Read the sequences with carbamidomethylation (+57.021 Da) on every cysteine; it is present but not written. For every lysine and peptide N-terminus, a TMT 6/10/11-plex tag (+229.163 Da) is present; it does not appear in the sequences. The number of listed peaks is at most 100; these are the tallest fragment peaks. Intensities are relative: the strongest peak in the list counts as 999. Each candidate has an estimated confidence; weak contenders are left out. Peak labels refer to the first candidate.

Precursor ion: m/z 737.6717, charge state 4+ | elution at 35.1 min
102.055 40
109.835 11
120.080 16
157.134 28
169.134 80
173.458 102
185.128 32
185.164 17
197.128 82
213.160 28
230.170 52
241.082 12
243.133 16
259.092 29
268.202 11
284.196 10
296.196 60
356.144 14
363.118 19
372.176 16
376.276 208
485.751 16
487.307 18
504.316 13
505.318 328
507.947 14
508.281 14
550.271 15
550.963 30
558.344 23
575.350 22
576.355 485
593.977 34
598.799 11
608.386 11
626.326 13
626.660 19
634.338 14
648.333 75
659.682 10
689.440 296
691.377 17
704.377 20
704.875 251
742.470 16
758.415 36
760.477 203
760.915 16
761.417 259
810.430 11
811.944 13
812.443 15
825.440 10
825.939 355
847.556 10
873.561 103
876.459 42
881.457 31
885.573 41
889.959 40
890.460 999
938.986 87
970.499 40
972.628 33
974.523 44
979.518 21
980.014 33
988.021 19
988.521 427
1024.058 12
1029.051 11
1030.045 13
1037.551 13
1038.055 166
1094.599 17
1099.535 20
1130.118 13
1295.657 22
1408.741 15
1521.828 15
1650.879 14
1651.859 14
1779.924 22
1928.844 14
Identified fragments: imm E = 102.055; int(LA-CO) = 157.134; int(PV-CO) = 169.134; int(LA) = 185.128; int(VL-CO) = 185.164; int(PV) = 197.128; int(VL) = 213.160; cleaved tag = 230.170; int(EE-H2O) = 241.082; int(LE) = 243.133; int(EE) = 259.092; int(VLA) = 284.196; int(PVV) = 296.196; int(EEP) = 356.144; int(LEE) = 372.176; y1 = 376.276; b6++ = 485.751; y2-H2O = 487.307; y2 = 505.318; b7++ = 550.271; y3-H2O = 558.344; y3 = 576.355; b8++ = 598.799; b9++ = 648.333; y4 = 689.440; b10++ = 704.875; y5-H2O = 742.470; b4 = 758.415; y5 = 760.477; b11++ = 761.417; b12++ = 825.939; y6 = 873.561; b13-H2O++ = 881.457; b13++ = 890.460; b14++ = 938.986; b6 = 970.499; y7 = 972.628; b15-H2O++ = 979.518; b15-NH3++ = 980.014; b15++ = 988.521; b16-H2O++ = 1029.051; b16++ = 1038.055; b17++ = 1094.599; b7 = 1099.535; b18++ = 1130.118; b9 = 1295.657; b10 = 1408.741; b11 = 1521.828; b12 = 1650.879; b13 = 1779.924
Leading candidate: AWRDPDEPVLLEEPVVLALAEK
Probability correct: 99%
Lower-ranked matches: none
PTMs: only the fixed ones
Chemical formula: C130[13C]8H221N29[15N]2O39
Intensity explained: 88%
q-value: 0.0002
Organism: Homo sapiens
Observed mass: 2946.658 Da
Order not shown by the fragments: A1-D4, P5-D6

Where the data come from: The sample material stems from Homo sapiens. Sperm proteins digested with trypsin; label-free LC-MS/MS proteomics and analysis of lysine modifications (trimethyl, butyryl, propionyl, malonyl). Sample conditions: material: sperm from semen; clinical group: normal. The digestion used trypsin. Acquisition: HCD on Orbitrap Fusion.